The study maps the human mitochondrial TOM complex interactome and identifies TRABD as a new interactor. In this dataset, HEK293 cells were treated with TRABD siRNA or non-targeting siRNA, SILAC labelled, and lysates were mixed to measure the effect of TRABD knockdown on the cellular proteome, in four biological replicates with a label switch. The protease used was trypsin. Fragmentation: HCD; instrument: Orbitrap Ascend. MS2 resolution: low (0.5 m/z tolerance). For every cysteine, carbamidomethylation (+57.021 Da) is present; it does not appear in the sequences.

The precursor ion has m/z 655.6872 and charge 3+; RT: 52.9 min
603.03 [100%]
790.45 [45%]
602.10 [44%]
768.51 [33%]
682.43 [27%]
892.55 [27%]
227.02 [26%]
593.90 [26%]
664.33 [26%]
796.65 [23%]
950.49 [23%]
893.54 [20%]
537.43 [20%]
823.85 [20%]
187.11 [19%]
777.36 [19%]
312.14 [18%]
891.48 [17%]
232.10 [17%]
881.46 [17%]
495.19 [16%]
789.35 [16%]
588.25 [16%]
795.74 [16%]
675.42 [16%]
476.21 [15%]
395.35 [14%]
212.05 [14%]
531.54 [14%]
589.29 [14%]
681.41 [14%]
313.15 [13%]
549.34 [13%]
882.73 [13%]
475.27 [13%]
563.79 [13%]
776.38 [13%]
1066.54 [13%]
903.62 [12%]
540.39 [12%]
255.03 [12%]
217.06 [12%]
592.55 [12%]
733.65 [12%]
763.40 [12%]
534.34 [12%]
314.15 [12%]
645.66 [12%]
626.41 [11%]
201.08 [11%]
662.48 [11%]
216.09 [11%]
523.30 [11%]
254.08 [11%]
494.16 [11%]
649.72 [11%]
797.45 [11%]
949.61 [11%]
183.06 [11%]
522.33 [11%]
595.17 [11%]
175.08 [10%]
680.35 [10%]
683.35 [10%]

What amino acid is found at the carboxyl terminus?
R (arginine).

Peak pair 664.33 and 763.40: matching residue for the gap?
The gap comes to 99.07. The residue that fits is valine (V), residue mass 99.07.

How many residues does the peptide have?
It has 18 residues.

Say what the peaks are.
790.45 y7, 602.10 y11^2+, 664.33 b6, 588.25 b11^2+, 549.34 y4, 475.27 b4-NH3, 903.62 y8, 763.40 b7, 662.48 y5

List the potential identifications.
R[+10.0083]PLDDGVGNQLGALVHQR[+10.0083]
Probability correct: 99%
Alternative assignments: none